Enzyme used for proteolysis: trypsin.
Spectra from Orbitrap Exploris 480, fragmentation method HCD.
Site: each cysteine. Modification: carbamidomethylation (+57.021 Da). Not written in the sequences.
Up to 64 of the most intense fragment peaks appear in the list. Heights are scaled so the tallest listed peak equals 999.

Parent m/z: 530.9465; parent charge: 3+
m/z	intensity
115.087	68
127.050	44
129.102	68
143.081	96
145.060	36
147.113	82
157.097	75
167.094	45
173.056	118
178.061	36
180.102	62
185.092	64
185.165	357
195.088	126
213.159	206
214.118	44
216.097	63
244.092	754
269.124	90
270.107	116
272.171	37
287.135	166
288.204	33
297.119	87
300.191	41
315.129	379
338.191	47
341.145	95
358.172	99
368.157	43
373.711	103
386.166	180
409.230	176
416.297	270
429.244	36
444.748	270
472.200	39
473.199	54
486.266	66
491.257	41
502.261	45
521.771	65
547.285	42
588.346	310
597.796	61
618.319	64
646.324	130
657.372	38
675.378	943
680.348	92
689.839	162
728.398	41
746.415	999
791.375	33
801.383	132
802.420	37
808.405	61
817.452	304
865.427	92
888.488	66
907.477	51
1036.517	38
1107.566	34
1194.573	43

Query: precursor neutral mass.
1589.818 Da; that is (m/z − 1.00728) times 3.

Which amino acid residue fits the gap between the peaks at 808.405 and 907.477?
Here the gap is 99.072, a match for valine (V) with its residue mass of 99.068.

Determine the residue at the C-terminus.
K (lysine).

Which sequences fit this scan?
VLSPSAEVQGHGPGQK, firm, 99%

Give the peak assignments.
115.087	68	unknown
127.050	44	unknown
129.102	68	y1-H2O
143.081	96	unknown
145.060	36	unknown
147.113	82	y1
157.097	75	unknown
167.094	45	unknown
173.056	118	unknown
178.061	36	unknown
180.102	62	unknown
185.092	64	unknown
185.165	357	a2
195.088	126	unknown
213.159	206	b2
214.118	44	unknown
216.097	63	unknown
244.092	754	unknown
269.124	90	unknown
270.107	116	unknown
272.171	37	unknown
287.135	166	unknown
288.204	33	unknown
297.119	87	unknown
300.191	41	b3
315.129	379	unknown
338.191	47	unknown
341.145	95	unknown
358.172	99	unknown
368.157	43	unknown
373.711	103	unknown
386.166	180	unknown
409.230	176	unknown
416.297	270	unknown
429.244	36	y4
444.748	270	unknown
472.200	39	unknown
473.199	54	unknown
486.266	66	y5
491.257	41	unknown
502.261	45	unknown
521.771	65	unknown
547.285	42	unknown
588.346	310	unknown
597.796	61	y12^2
618.319	64	unknown
646.324	130	y13^2
657.372	38	unknown
675.378	943	unknown
680.348	92	y7
689.839	162	y14^2
728.398	41	unknown
746.415	999	unknown
791.375	33	y8-NH3
801.383	132	unknown
802.420	37	unknown
808.405	61	y8
817.452	304	unknown
865.427	92	unknown
888.488	66	unknown
907.477	51	y9
1036.517	38	y10
1107.566	34	unknown
1194.573	43	y12

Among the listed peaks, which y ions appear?
y1, y4, y5, y7, y8, y9, y10, y12, y13 and y14.

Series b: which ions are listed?
b2 and b3.

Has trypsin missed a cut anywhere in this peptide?
No, none.

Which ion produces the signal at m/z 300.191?
Identity of m/z 300.191: b3 - the first 3 residues (VLS), charge 1+.